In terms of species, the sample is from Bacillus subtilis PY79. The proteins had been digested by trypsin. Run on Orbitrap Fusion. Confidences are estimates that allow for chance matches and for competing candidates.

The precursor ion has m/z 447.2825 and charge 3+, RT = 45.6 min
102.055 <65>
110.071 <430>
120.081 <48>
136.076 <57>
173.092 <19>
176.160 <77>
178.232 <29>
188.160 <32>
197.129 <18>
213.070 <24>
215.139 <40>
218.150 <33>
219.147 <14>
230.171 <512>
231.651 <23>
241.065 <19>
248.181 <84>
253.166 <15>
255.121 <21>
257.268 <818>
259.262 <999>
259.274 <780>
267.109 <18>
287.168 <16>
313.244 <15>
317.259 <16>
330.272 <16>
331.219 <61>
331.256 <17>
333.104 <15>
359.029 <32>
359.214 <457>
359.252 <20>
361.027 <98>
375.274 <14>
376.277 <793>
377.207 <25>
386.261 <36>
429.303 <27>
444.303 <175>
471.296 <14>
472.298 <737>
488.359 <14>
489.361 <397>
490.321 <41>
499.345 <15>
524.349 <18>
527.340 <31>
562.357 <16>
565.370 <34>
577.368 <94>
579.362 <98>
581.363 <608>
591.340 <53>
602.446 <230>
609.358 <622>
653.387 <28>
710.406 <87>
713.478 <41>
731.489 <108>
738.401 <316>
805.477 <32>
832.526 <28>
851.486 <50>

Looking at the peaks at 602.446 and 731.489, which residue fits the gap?
With a residue mass of 129.043, glutamate (E) matches the gap of 129.043.

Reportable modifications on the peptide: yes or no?
Yes, it has a TMT 6/10/11-plex tag on the N-terminus and a TMT 6/10/11-plex tag on K7.

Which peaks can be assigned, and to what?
{"y1": 376.277, "y2": 489.361, "y3": 602.446, "y4": 731.489, "b1": 359.214, "b2": 472.298, "b3": 609.358, "b4": 738.401, "b5": 851.486, "y1-NH3": 359.252, "y4-H2O": 713.478, "a1": 331.219, "a2": 444.303, "a3": 581.363, "a4": 710.406, "internal-HE": 267.109, "E immonium": 102.055, "H immonium": 110.071, "whole tag": 230.171}

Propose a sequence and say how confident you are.
(tmt)-EIHELIK(tmt)
How sure: firm

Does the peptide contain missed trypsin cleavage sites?
No, none.

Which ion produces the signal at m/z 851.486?
Ion b5 is the peak at m/z 851.486: the first 5 residues (EIHEL), charge 1+.